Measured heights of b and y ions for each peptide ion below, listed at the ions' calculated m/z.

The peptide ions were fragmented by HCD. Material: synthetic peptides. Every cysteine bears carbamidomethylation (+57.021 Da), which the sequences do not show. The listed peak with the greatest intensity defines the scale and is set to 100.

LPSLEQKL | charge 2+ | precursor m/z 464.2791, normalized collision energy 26
132.10 / 14 = y1+
211.14 / 9 = b2+
260.20 / 4 = y2+
298.18 / 4 = b3+
388.26 / 4 = y3+
398.73 / 4 = b7++
407.74 / 100 = y7++
411.26 / 1 = b4+
517.30 / 5 = y4+
540.30 / 4 = b5+
630.38 / 5 = y5+
668.36 / 4 = b6+
717.41 / 28 = y6+
796.46 / 5 = b7+
814.47 / 33 = y7+

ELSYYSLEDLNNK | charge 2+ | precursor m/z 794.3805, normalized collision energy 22
147.11 / 3 = y1+
243.13 / 25 = b2+
261.16 / 10 = y2+
330.17 / 16 = b3+
375.20 / 19 = y3+
488.28 / 9 = y4+
493.23 / 9 = b4+
548.27 / 6 = y9++
603.31 / 24 = y5+
629.80 / 7 = y10++
656.29 / 13 = b5+
673.32 / 11 = y11++
729.86 / 2 = y12++
732.35 / 41 = y6+
743.32 / 6 = b6+
845.44 / 30 = y7+
856.41 / 3 = b7+
932.47 / 100 = y8+
985.45 / 2 = b8+
1095.53 / 69 = y9+
1100.48 / 3 = b9+
1213.56 / 2 = b10+
1258.59 / 23 = y10+
1327.61 / 2 = b11+
1345.63 / 44 = y11+

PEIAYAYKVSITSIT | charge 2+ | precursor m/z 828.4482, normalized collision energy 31
120.07 / 7 = y1+
227.10 / 100 = b2+
233.15 / 15 = y2+
340.19 / 51 = b3+
411.22 / 33 = b4+
421.23 / 3 = y4+
518.28 / 3 = b9++
561.80 / 4 = b10++
574.29 / 15 = b5+
618.34 / 4 = b11++
645.32 / 22 = b6+
668.86 / 2 = b12++
712.38 / 6 = b13++
808.39 / 16 = b7+
848.51 / 4 = y8+
936.48 / 6 = b8+
1011.57 / 6 = y9+
1035.55 / 8 = b9+
1082.61 / 6 = y10+
1122.58 / 6 = b10+
1235.67 / 3 = b11+
1245.67 / 6 = y11+
1316.71 / 4 = y12+
1336.71 / 3 = b12+
1423.75 / 3 = b13+